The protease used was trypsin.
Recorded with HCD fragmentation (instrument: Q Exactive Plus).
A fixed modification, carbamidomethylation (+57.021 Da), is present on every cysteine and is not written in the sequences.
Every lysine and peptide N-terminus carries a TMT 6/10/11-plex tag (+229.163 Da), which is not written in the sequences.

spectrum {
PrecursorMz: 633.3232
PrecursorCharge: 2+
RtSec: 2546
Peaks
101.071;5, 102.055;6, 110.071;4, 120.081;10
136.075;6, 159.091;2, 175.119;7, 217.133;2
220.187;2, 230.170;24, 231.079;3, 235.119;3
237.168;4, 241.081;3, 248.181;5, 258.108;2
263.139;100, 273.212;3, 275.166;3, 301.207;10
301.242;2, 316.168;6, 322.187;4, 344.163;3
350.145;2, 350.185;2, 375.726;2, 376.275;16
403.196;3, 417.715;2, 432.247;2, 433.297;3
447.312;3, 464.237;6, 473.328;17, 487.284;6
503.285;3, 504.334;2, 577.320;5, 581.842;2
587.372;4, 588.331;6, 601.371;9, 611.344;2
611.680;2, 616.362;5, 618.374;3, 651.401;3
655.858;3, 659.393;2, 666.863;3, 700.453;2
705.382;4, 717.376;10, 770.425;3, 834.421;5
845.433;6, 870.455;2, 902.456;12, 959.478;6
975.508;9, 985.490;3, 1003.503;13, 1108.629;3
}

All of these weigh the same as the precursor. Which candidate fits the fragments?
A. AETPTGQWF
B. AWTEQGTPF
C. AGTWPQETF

B

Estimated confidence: 0.99
Annotation: {"263.14": "y2 +PF", "301.21": "b1 +A", "487.28": "b2 +W", "588.33": "b3 +T", "717.38": "b4 +E", "845.43": "b5 +Q", "902.46": "b6 +G", "1003.50": "b7 +T", "403.20": "y4-H2O", "985.49": "b7-H2O", "273.21": "a1", "975.51": "a7", "258.11": "EQ internal", "101.07": "immonium Q", "102.06": "immonium E", "120.08": "immonium F", "159.09": "immonium W", "230.17": "tag ion"}